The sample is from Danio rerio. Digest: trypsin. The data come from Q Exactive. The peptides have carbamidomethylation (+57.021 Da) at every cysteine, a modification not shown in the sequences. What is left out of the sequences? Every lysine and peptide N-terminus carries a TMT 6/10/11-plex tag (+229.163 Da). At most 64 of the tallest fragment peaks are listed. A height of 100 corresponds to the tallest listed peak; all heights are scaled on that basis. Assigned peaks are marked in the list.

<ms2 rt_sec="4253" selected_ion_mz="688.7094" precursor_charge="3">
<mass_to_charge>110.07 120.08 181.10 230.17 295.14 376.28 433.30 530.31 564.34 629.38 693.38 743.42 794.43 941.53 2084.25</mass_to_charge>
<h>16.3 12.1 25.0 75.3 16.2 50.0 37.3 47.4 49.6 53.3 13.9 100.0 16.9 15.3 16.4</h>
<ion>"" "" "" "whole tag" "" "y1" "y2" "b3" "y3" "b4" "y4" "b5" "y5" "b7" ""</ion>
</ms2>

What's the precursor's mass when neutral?
2063.106 Da, obtained as 3 × (m/z − 1.00728).

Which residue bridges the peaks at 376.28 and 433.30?
The spacing of 57.02 matches glycine (G), whose residue mass is 57.02.

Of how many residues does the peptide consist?
15 amino acid residues.

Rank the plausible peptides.
VNSVNPTVVMTEMGK 99%

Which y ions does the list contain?
y1, y2, y3, y4 and y5.

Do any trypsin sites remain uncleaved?
Zero missed sites.

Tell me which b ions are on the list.
b3, b4, b5 and b7.

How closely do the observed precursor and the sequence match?
The error is -4.7 ppm relative to the theoretical m/z of 688.7126.